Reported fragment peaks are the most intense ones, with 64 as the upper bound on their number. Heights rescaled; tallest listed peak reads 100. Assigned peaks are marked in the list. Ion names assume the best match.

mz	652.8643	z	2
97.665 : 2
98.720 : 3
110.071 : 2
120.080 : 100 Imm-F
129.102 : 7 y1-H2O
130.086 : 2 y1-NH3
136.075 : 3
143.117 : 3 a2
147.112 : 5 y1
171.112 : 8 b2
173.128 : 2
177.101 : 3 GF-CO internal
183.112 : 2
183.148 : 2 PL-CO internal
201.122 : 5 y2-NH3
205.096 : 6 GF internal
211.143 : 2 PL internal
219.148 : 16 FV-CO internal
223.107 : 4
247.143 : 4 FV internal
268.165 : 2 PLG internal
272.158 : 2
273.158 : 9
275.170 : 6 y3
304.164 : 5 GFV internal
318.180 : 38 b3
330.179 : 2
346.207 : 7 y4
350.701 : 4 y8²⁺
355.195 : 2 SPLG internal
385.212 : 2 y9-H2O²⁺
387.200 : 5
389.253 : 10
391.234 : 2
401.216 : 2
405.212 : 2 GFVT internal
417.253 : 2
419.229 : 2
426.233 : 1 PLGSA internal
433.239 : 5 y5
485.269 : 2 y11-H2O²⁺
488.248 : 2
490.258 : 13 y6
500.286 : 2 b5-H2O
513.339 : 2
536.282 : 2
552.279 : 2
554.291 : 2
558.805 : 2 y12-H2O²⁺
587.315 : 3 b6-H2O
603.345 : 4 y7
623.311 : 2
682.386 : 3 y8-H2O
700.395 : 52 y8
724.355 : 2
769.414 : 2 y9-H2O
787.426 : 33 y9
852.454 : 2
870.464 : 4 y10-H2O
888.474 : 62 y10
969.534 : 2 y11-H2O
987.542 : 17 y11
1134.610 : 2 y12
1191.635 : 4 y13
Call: LGFVTSPLGSAGAK (0.99)
Chemical formula: C59H97N15O18
Matched intensity: 87%
Observed mass: 1303.714 Da
Order not shown by the fragments: G12-A13

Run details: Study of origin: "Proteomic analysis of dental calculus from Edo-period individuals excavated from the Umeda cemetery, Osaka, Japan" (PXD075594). Sample details: organism: Homo sapiens; material: dental calculus (archaeological). For digestion, trypsin was used. Instrument used: Q Exactive Plus. Fragmentation used: HCD.